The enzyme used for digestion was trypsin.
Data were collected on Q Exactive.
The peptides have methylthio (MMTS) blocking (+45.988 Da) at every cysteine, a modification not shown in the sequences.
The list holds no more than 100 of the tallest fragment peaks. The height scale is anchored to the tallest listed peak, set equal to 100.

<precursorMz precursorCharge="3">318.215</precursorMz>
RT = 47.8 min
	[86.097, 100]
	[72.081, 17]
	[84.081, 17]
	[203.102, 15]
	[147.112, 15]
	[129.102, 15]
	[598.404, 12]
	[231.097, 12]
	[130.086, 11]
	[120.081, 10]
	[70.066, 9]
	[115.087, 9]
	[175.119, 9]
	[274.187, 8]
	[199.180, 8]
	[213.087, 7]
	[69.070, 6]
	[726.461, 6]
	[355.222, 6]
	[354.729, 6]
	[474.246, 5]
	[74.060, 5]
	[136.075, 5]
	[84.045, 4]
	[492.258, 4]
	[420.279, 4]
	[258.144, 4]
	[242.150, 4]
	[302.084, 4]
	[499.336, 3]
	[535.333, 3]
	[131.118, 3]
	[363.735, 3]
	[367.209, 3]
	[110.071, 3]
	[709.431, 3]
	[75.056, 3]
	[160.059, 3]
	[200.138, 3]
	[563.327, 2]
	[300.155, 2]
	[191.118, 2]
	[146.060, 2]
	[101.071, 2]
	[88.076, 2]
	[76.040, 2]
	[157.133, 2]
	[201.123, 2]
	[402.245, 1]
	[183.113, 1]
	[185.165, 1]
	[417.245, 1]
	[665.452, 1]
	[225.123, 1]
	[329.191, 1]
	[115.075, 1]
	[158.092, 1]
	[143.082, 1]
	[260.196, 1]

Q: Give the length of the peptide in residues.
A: 8 amino acid residues.

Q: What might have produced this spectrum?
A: IIQVRPVK, 0.99

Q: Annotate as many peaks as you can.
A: imm. L/I at 86.097, imm. V at 72.081, imm. K-NH3 at 84.081, y1 at 147.112, y1-H2O at 129.102, y5 at 598.404, y1-NH3 at 130.086, imm. P at 70.066, a2 at 199.180, y6 at 726.461, y6-NH3^2 at 355.222, y1^2 at 74.060, imm. Q-NH3 at 84.045, y7^2 at 420.279, internal IQ at 242.150, y4 at 499.336, y6^2 at 363.735, y6-NH3 at 709.431, y5^3 at 200.138, imm. Q at 101.071